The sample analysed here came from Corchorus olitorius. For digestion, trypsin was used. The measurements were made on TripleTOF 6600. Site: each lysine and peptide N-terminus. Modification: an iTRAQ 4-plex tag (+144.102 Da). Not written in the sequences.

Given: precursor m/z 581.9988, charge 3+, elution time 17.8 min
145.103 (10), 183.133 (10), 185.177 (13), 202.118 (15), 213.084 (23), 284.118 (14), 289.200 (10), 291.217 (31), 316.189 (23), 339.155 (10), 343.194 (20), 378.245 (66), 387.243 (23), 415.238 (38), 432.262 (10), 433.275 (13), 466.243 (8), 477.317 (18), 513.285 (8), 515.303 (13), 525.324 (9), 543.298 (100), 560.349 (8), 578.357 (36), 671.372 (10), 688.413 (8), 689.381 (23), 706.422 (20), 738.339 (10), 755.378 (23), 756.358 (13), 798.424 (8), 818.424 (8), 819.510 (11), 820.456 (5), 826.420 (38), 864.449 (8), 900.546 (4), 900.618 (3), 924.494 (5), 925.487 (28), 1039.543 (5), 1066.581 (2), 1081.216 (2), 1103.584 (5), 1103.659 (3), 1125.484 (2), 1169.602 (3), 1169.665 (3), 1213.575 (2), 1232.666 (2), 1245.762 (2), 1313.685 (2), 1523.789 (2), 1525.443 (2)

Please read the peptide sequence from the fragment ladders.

The neutral mass calculated from the precursor m/z 581.9988 and charge 3+ is 1742.975 Da.

The y series goes from the C-terminus, and its starting value is water plus a proton (19.018):
y1 291.217: +272.199 = K(+144.10)
y2 378.245: +87.028 = S
y3 477.317: +99.072 = V
y4 578.357: +101.040 = T
y5 706.422: +128.065 = Q
y6 819.510: +113.088 = L/I
Step from the last y ion to MH+: 924.47 = an open gap

In the b series, reading runs from the N-terminus and begins at a proton (1.007):
b 415.238: +414.231 = a mass that would fit N + R, after taking off the terminal +144.10
b 543.298: +128.060 = Q
b 755.378: +212.080 = a mass that would fit D + P
b 826.420: +71.042 = A
b 925.487: +99.067 = V

Together the steps give [414.231 Da]Q[212.080 Da]AVLQTVSK, with each open stretch written as its mass. Any L could be I.

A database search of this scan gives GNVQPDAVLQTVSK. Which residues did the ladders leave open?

The gap of 414.231 is [iTRAQ4plex]-GNV, calculated 414.235.
The gap of 212.080 is PD, calculated 212.080.
Calculated mass 1742.977 Da; observed 1742.975 Da.

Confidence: 99%
Peak identities:
213.084	internal-PD
291.217	y1
343.194	internal-LQT
378.245	y2
387.243	a3
415.238	b3
477.317	y3
515.303	a4
543.298	b4
560.349	y4-H2O
578.357	y4
688.413	y5-H2O
689.381	y5-NH3
706.422	y5
738.339	b6-NH3
755.378	b6
798.424	a7
819.510	y6
826.420	b7
900.546	y7-H2O
925.487	b8